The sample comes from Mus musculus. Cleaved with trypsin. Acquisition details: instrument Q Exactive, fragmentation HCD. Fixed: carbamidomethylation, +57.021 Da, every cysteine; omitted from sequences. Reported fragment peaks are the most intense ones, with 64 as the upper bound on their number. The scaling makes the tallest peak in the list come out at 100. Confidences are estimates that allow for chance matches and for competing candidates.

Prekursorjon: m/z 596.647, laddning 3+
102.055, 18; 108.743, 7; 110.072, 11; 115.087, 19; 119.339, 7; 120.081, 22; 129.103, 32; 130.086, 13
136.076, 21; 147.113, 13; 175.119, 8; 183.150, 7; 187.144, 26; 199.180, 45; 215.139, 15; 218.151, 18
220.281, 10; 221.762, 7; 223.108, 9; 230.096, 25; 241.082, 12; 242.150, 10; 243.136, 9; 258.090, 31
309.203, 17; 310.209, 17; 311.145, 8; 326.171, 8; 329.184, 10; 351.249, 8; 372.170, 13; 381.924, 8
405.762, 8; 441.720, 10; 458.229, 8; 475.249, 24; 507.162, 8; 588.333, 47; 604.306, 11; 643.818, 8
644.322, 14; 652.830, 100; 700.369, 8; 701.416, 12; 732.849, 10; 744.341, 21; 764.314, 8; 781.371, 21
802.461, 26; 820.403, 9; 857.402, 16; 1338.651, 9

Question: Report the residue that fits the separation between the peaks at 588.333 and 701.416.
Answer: Observed 113.083, residue mass 113.084, matched to leucine or isoleucine (L/I).

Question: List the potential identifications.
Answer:
  DEKIEELETLLQEAK: near certain

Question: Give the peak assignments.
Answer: 147.11 [y1] | 218.15 [y2] | 475.25 [y4] | 588.33 [y5] | 701.42 [y6] | 802.46 [y7] | 744.34 [b6] | 129.10 [y1-H2O] | 130.09 [y1-NH3] | 329.18 [y3-H2O] | 458.23 [y4-NH3] | 102.06 [imm(E)]

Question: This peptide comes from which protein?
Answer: Kinesin-like protein KIF20A (Kif20a, P97329), residues 644 to 658.

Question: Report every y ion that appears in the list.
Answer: y1, y2, y4, y5, y6 and y7.